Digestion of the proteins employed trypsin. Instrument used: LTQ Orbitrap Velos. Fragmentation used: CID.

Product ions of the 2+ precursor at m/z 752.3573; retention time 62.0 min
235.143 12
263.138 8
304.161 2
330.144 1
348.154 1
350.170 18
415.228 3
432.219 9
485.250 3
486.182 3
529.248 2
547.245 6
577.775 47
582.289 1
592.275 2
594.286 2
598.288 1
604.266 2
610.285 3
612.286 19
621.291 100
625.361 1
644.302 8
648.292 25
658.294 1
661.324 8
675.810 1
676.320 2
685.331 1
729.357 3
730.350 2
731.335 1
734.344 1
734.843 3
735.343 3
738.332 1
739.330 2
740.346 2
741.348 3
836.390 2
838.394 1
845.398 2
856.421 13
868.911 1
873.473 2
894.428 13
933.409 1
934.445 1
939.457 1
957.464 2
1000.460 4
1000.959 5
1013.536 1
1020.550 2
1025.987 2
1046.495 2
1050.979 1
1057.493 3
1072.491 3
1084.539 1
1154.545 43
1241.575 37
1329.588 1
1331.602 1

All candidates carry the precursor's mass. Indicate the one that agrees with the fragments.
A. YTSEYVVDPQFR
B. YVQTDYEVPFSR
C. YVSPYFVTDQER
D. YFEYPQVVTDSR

(C)
Matched b and y ions by option: 1 for A, 4 for B, 18 for C and 1 for D.

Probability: 0.99
Ion assignments: {"621.291": "y(10)^2+", "577.775": "y(9)^2+", "1154.545": "y(9)", "1241.575": "y(10)", "648.292": "y(5)", "612.286": "y(10)-H2O^2+", "350.170": "b(3)", "856.421": "b(7)", "894.428": "y(7)", "235.143": "a(2)", "432.219": "y(3)", "263.138": "b(2)", "547.245": "y(4)", "610.285": "b(5)", "1057.493": "y(8)", "1072.491": "b(9)", "529.248": "y(8)^2+", "957.464": "b(8)", "304.161": "y(2)", "592.275": "b(5)-H2O", "348.154": "int SPY", "582.289": "a(5)", "330.144": "int SPY-H2O", "1329.588": "b(11)", "939.457": "b(8)-H2O"}